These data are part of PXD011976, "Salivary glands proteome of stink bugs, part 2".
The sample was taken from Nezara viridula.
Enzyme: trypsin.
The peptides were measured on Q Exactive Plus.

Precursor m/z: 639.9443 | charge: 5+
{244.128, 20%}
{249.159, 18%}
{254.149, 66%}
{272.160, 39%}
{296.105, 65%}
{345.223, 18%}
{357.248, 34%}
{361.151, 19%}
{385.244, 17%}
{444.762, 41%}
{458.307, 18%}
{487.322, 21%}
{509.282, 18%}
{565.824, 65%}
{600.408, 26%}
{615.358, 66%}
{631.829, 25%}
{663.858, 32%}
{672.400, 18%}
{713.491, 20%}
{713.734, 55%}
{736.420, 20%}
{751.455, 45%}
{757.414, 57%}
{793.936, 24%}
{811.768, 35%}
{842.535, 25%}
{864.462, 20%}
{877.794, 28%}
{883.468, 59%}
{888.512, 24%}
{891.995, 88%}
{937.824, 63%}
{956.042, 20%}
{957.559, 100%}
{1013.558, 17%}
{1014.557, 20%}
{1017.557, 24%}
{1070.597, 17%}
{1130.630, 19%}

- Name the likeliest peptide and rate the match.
  LSAIYGGTYMLDKPVDEIVLEHGHVIGIR (very high)

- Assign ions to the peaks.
  244.128 is internal-DK; 254.149 is b3-H2O; 272.160 is b3; 345.223 is y3; 357.248 is a4; 385.244 is b4; 444.762 is y8++; 458.307 is y4; 509.282 is y9++; 565.824 is y10++; 615.358 is y11++; 713.734 is y19+++; 736.420 is y13++; 751.455 is y7; 757.414 is y20+++; 793.936 is y14++; 811.768 is y21+++; 864.462 is y23+++; 883.468 is y24+++; 888.512 is y8; 891.995 is y16++; 937.824 is y25+++; 956.042 is y17++; 1013.558 is y18++; 1017.557 is y9

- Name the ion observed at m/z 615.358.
  m/z 615.358: y11++, the last 11 residues (VLEHGHVIGIR), charge 2+.